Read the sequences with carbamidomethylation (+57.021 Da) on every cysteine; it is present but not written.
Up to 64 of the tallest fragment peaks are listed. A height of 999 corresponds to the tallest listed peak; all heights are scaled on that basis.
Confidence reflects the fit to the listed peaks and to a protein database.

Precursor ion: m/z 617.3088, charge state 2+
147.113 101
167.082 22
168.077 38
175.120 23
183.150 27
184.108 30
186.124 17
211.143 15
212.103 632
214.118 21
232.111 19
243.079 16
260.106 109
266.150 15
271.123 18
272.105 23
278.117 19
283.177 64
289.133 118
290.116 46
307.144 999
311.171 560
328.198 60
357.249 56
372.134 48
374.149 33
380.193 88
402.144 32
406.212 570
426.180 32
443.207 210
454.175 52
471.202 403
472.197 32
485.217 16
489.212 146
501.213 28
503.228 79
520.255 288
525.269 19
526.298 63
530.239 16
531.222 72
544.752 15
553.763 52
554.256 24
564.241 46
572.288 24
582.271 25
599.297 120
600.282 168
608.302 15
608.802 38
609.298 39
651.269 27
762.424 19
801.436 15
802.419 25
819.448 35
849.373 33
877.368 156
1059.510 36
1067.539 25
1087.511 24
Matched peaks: 147.11 [y1+], 357.25 [y3+], 564.24 [b4+], 651.27 [b5+], 877.37 [b7+], 1087.51 [b9+], 849.37 [a7+], 1059.51 [a9+], 608.30 [prec-H2O++], 608.80 [prec-NH3++], 609.30 [prec-NH3++ iso1]
Top hit: RYEDSPEPIK, probability 90%
Modifications: none
Formula: C54H84N14O19
Calculated monoisotopic mass: 1232.6037 Da
Explained intensity: 9%
Measured neutral mass: 1232.603 Da

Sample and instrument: The sample was obtained from Arabidopsis thaliana. The sample: strain: Columbia-0; material: germinating seeds; genotype: wild type; extract: total protein, chloroform/methanol precipitation, tryptic digest. Enzymatic digestion was performed using trypsin. Tandem mass spectra were obtained on Q Exactive HF by means of HCD fragmentation.